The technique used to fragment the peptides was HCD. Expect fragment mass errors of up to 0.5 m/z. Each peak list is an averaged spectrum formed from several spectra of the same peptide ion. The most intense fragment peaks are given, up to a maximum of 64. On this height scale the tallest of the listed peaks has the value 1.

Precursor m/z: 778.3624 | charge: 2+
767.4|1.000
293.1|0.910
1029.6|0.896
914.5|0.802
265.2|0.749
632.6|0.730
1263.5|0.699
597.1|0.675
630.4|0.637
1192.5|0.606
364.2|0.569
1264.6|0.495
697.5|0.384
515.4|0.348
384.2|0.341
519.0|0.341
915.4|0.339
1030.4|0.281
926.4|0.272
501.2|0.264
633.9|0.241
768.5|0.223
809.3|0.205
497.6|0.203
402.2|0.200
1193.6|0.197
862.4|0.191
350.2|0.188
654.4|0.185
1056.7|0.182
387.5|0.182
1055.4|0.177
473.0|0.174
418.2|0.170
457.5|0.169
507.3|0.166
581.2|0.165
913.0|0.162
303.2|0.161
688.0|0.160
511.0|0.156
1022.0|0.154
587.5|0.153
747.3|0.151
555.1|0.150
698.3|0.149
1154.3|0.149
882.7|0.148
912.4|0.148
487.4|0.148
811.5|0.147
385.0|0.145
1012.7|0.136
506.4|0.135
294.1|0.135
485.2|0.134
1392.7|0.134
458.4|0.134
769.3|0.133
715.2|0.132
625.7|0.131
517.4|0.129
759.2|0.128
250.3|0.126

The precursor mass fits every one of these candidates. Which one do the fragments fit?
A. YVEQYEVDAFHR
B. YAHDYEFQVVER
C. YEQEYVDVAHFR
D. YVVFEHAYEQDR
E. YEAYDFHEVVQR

E fits best. Compare the matched b and y ions: 2 for A, 4 for B, 4 for C, 3 for D and 20 for E.

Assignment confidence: 99%
Peak annotations: 265.2 [a2], 293.1 [b2], 303.2 [y2], 364.2 [b3], 384.2 [y6 2+ or y3-H2O], 402.2 [y3], 501.2 [y4], 515.4 [y8 2+], 597.1 [y9 2+], 630.4 [y5], 632.6 [y10 2+], 767.4 [y6], 768.5 [y6 isotope], 769.3 [prec-H2O 2+], 914.5 [y7], 915.4 [y7 isotope], 926.4 [b7], 1029.6 [y8], 1030.4 [y8 isotope], 1055.4 [b8], 1192.5 [y9], 1193.6 [y9 isotope], 1263.5 [y10], 1264.6 [y10 isotope], 1392.7 [y11]